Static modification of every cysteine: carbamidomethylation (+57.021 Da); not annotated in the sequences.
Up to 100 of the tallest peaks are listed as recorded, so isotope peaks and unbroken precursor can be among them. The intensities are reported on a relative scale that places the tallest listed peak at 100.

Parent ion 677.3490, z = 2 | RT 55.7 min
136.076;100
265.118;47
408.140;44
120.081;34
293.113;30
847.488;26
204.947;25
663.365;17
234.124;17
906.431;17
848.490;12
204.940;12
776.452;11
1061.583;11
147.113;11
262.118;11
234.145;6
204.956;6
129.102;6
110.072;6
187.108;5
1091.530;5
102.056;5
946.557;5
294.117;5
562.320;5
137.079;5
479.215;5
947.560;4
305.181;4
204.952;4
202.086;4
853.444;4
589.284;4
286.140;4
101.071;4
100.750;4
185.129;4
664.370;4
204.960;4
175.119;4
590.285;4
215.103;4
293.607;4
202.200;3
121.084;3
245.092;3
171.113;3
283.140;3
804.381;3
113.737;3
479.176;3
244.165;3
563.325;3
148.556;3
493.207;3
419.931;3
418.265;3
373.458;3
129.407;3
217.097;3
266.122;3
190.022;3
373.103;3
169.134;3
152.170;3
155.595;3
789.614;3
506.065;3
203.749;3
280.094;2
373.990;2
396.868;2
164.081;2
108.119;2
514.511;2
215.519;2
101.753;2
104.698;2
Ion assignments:
102.056  imm. E
129.102  y1-H2O
136.076  imm. Y
137.079  imm. Y iso1
147.113  y1
171.113  int VA
185.129  int AL
187.108  int DV-CO
215.103  int DV
234.145  y2
265.118  a2
266.122  a2 iso1
286.140  int DVA
293.113  b2
294.117  b2 iso1
305.181  y3
408.140  b3
418.265  y4
562.320  y6
563.325  y6 iso1
663.365  y7
664.370  y7 iso1
776.452  y8
847.488  y9
848.490  y9 iso1
946.557  y10
947.560  y10 iso1
1061.583  y11
Likeliest peptide: YEDVALTGSIASK, firm, 99%
Modifications: none; Molecular formula: C59H96N14O22; Monoisotopic mass: 1352.6824 Da; Precursor error: +0.8 ppm; Matched intensity: 60%; Backbone bonds with an ion: 10 of 12; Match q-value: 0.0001; Observed mass: 1352.683 Da; Stretches of unproven order: Y1-E2, G8-S9

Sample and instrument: The protein sample was treated with trypsin for digestion. Data acquired on Q Exactive.